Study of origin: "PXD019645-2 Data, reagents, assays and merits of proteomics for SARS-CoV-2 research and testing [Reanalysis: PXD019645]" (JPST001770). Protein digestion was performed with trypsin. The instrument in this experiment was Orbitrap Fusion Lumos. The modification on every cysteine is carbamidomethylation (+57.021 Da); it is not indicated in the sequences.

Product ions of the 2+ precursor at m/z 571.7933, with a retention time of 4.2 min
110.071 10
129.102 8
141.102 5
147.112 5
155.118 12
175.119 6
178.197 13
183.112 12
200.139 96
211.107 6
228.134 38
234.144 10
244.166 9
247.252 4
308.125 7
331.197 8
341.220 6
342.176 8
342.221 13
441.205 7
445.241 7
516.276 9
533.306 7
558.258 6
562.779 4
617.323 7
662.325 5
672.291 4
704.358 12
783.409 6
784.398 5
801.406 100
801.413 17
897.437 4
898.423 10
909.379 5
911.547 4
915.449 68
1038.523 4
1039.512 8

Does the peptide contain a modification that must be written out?
No, nothing to report.

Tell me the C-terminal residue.
K (lysine).

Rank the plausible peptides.
NINPSTANSPK
Estimated probability: 99%

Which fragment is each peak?
mz,ion
200.14,a2
915.45,y9
228.13,b2
801.41,y8
704.36,y7
898.42,y9-NH3
516.28,y5
244.17,y2
331.20,y3
129.10,y1-H2O
342.18,b3
445.24,y4
617.32,y6
211.11,b2-NH3
147.11,y1
897.44,y9-H2O
562.78,parent-H2O(2+)

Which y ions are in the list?
y1, y2, y3, y4, y5, y6, y7, y8 and y9.

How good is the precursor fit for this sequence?
With a calculated m/z of 571.7937, the error comes to -0.6 ppm.

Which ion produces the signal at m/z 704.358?
Peak m/z 704.358 -> y7: the last 7 residues (STANSPK), charge 1+.

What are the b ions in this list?
b2 and b3.